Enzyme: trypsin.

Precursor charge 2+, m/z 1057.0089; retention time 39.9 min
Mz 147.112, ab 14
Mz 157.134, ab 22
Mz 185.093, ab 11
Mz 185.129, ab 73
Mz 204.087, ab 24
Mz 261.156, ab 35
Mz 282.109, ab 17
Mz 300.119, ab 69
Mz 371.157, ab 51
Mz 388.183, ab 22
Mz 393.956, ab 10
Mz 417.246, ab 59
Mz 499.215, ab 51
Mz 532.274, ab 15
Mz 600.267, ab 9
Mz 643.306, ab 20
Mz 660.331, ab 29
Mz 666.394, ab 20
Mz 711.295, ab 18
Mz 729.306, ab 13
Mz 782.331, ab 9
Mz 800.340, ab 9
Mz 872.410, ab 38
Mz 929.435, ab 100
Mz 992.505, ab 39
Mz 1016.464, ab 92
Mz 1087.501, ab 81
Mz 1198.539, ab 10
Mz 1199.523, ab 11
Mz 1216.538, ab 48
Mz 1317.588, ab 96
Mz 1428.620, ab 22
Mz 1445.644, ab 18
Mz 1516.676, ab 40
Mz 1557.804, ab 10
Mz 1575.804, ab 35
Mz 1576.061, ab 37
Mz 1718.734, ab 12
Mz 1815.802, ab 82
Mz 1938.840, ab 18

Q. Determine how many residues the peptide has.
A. Residue count: 21.

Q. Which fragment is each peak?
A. 147.112 -> y1 | 157.134 -> a2 | 185.093 -> internal PS | 185.129 -> b2 | 261.156 -> y2 | 282.109 -> internal PSD-H2O | 300.119 -> internal PSD | 371.157 -> internal PSDA | 417.246 -> y4 | 499.215 -> internal PSDAQ | 532.274 -> y5 | 600.267 -> y12-NH3++ | 643.306 -> y6-NH3 | 660.331 -> y6 | 872.410 -> y8 | 929.435 -> y9 | 1016.464 -> y10 | 1087.501 -> y11 | 1198.539 -> y12-H2O | 1199.523 -> y12-NH3 | 1216.538 -> y12 | 1317.588 -> y13 | 1428.620 -> y14-NH3 | 1445.644 -> y14 | 1516.676 -> y15 | 1718.734 -> y17 | 1815.802 -> y18

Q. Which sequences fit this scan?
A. IAIPSDAQTEASGPDQDGVNK - 99%

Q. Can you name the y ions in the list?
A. y1, y2, y4, y5, y6, y8, y9, y10, y11, y12, y13, y14, y15, y17 and y18.